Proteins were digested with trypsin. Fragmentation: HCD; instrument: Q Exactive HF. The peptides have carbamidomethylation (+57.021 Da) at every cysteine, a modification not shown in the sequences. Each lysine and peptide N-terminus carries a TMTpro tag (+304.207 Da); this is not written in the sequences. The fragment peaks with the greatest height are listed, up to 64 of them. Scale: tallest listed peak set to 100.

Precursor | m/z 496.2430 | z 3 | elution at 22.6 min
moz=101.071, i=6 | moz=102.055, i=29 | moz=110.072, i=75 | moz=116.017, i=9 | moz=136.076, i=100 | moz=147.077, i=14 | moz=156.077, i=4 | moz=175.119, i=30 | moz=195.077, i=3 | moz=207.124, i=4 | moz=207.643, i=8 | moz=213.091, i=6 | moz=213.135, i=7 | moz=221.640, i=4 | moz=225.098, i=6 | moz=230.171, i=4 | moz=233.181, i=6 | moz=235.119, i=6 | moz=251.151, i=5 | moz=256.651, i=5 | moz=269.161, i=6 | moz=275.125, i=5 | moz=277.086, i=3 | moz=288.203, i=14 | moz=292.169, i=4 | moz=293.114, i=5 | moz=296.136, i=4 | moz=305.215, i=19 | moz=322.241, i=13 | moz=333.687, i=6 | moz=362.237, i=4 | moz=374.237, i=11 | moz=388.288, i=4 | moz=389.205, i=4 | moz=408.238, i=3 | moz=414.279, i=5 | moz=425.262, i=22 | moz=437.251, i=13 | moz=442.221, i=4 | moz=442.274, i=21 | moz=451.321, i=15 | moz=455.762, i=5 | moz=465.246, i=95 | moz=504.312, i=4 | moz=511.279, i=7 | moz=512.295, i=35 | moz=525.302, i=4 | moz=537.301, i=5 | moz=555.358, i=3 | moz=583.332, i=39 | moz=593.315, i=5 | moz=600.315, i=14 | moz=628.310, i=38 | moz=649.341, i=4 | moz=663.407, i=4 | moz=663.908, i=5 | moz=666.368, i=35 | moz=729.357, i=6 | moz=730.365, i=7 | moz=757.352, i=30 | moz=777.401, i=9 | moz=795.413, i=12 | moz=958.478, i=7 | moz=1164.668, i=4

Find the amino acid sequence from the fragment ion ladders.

The precursor is at m/z 496.2430, its charge is 3+, and its neutral mass is 1485.707 Da.

Series: y; read from: C-terminus; start: water plus a proton (19.018):
y1 175.119: +156.101 = R
y2 288.203: +113.084 = L/I
y3 425.262: +137.059 = H
y4 512.295: +87.033 = S
y5 583.332: +71.037 = A
y6 730.365: +147.033 = M(+15.99)
Delta (MH+ - last y): 756.35 = a gap of unknown composition

Stepping through the b ions from the N-terminus, beginning from a proton (1.007):
b1 465.246: +464.239 = C(+57.02) with the terminal +304.21
b2 628.310: +163.064 = Y
b3 757.352: +129.042 = E

Peptide matched to the spectrum: CYEM(ox)ASHLR, computed mass 1485.703 Da. Telling L from I takes more than these masses.

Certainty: 99%
Explained peaks:
  175.119 y1
  288.203 y2
  425.262 y3
  213.135 y3++
  512.295 y4
  256.651 y4++
  583.332 y5
  292.169 y5++
  730.365 y6
  465.246 b1
  628.310 b2
  757.352 b3
  408.238 y3-NH3
  666.368 y6-CH4SO
  795.413 y7-CH4SO
  958.478 y8-CH4SO
  437.251 a1
  600.315 a2
  729.357 a3
  225.098 internal SH
  251.151 internal HL
  277.086 internal EM(ox)
  293.114 internal YE
  296.136 internal ASH
  102.055 imm E
  110.072 imm H
  136.076 imm Y
  305.215 whole tag